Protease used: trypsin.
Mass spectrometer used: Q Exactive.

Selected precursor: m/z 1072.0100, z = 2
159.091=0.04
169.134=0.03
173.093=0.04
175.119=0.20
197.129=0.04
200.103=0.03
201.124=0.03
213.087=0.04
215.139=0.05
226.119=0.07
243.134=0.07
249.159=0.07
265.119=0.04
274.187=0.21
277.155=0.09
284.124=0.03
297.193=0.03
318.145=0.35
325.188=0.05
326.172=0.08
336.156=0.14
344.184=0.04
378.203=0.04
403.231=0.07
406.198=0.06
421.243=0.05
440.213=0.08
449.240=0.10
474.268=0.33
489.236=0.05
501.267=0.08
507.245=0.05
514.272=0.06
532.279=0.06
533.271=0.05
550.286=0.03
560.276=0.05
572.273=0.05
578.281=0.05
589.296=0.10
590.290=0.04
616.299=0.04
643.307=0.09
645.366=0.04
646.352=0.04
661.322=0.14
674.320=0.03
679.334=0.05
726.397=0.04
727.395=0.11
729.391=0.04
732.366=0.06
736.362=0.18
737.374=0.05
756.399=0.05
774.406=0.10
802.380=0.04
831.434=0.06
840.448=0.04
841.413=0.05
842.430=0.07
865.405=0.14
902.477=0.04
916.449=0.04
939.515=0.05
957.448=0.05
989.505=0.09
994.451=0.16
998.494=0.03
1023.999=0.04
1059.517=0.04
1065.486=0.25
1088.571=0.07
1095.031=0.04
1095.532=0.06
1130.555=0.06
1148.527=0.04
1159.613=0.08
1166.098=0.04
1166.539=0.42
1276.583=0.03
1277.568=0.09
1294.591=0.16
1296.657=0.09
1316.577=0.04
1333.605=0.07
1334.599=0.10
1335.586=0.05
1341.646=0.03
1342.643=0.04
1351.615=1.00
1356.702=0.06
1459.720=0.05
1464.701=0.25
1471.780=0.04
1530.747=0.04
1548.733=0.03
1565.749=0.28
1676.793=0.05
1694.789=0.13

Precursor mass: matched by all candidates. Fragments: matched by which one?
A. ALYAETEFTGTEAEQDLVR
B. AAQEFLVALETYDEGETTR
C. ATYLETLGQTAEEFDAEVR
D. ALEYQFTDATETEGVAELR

It is C, ATYLETLGQTAEEFDAEVR. Compare the matched b and y ions: 2 for A, 1 for B, 20 for C and 1 for D.

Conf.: 99%
Fragment ions:
mz,ion
173.093,b2
175.119,y1
197.129,internal TL-H2O
215.139,internal TL
243.134,internal LE
249.159,internal YL-CO
265.119,internal TY
274.187,y2
277.155,internal YL
318.145,b3-H2O
326.172,internal LET-H2O
336.156,b3
344.184,internal LET
378.203,internal TYL
403.231,y3
406.198,internal YLE
421.243,a4
449.240,b4
474.268,y4
507.245,internal TYLE
550.286,a5
560.276,b5-H2O
572.273,y5-NH3
578.281,b5
589.296,y5
661.322,b6-H2O
679.334,b6
736.362,y6
774.406,b7-H2O
831.434,b8-H2O
865.405,y7
994.451,y8
1065.486,y9
1148.527,y10-H2O
1166.539,y10
1276.583,y11-H2O
1277.568,y11-NH3
1294.591,y11
1333.605,y12-H2O
1334.599,y12-NH3
1351.615,y12
1464.701,y13
1548.733,y14-NH3
1565.749,y14
1676.793,y15-H2O
1694.789,y15